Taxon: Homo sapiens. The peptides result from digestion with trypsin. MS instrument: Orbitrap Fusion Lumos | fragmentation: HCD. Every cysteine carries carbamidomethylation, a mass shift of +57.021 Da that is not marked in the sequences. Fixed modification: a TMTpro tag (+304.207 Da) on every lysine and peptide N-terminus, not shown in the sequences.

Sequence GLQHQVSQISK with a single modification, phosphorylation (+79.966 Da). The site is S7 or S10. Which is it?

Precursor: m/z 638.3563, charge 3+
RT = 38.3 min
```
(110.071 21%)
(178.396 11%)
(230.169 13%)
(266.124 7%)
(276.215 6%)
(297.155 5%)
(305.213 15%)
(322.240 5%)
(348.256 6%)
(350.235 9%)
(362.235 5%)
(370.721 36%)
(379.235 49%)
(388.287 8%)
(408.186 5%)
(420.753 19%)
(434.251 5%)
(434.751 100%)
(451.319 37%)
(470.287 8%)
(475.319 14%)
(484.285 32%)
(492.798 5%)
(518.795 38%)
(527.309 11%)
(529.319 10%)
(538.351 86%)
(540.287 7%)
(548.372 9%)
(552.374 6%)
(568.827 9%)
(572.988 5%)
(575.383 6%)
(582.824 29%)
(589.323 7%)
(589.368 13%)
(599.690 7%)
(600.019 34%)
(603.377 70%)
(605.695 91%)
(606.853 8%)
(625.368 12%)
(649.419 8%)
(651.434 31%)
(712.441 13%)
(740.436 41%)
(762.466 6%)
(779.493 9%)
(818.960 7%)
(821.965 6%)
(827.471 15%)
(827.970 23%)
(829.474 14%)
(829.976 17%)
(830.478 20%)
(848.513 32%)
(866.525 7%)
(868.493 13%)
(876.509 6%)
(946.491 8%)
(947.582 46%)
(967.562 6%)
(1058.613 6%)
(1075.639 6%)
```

On the basis of y2 at 538.351, y3 at 651.434 and y4 at 779.493, the site that fits is S7, not S10. The modified residue is S7: GLQHQVS(+79.97)QISK.

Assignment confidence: 0.99
Fragment matches:
110.071 H immonium
266.124 internal QH
305.213 cleaved tag
362.235 b1
370.721 b4++
434.751 b5++
451.319 y1
475.319 b2
484.285 b6++
518.795 b7-H3PO4++
538.351 y2
575.383 a3
582.824 b8-H3PO4++
603.377 b3
605.695 precursor-H3PO4+++
606.853 y8-H3PO4++
651.434 y3
712.441 a4
740.436 b4
762.466 y4-NH3
779.493 y4
848.513 y5-H3PO4
868.493 b5
946.491 y5
947.582 y6-H3PO4
967.562 b6
1075.639 y7-H3PO4